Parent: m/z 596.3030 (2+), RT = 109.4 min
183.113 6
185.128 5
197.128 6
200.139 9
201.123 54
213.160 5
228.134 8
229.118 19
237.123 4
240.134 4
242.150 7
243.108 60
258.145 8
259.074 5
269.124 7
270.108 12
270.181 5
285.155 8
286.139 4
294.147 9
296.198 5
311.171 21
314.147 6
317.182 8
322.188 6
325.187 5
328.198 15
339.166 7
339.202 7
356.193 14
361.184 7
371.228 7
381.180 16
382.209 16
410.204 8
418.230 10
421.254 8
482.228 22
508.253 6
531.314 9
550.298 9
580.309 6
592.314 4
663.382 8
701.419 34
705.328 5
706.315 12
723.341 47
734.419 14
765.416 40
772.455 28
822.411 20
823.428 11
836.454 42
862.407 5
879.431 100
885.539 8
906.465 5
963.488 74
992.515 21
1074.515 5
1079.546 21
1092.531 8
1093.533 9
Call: VEGGDALEVFR (99%)
Intensity explained: 24%
Bond coverage: 8 of 10
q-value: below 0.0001
From protein: Small ribosomal subunit protein uS7 (rpsG, P59060)
Protein positions: 53-63
Protein's organism: Chlorobaculum tepidum
Neutral mass: 1190.591 Da
Ions assigned:
183.113 6 unassigned
185.128 5 unassigned
197.128 6 unassigned
200.139 9 unassigned
201.123 54 a2
213.160 5 unassigned
228.134 8 unassigned
229.118 19 b2
237.123 4 unassigned
240.134 4 unassigned
242.150 7 unassigned
243.108 60 unassigned
258.145 8 a3
259.074 5 unassigned
269.124 7 unassigned
270.108 12 unassigned
270.181 5 unassigned
285.155 8 unassigned
286.139 4 b3
294.147 9 unassigned
296.198 5 unassigned
311.171 21 unassigned
314.147 6 unassigned
317.182 8 unassigned
322.188 6 y2
325.187 5 unassigned
328.198 15 unassigned
339.166 7 unassigned
339.202 7 unassigned
356.193 14 unassigned
361.184 7 unassigned
371.228 7 unassigned
381.180 16 unassigned
382.209 16 unassigned
410.204 8 unassigned
418.230 10 unassigned
421.254 8 y3
482.228 22 unassigned
508.253 6 unassigned
531.314 9 unassigned
550.298 9 y4
580.309 6 unassigned
592.314 4 unassigned
663.382 8 y5
701.419 34 unassigned
705.328 5 unassigned
706.315 12 unassigned
723.341 47 unassigned
734.419 14 y6
765.416 40 unassigned
772.455 28 unassigned
822.411 20 unassigned
823.428 11 unassigned
836.454 42 unassigned
862.407 5 unassigned
879.431 100 unassigned
885.539 8 unassigned
906.465 5 y8
963.488 74 y9
992.515 21 unassigned
1074.515 5 y10-H2O
1079.546 21 unassigned
1092.531 8 y10
1093.533 9 y10 M+1
Probable second peptide in the scan: LSIGVQSFADR (2+, m/z 596.82): y3 at 361.184; b4 at 371.228; y4 at 508.253; y6 at 723.341; y7 at 822.411; y8 at 879.431; y9 at 992.515; y10 at 1079.546

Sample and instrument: organism=Chlorobaculum tepidum TLS. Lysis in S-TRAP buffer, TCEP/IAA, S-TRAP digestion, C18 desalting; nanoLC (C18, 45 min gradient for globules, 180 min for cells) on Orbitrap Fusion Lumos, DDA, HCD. Sample details: material: whole cell lysate; time: 40 hours post incubation. The sample was digested using trypsin. Which fragmentation method? HCD.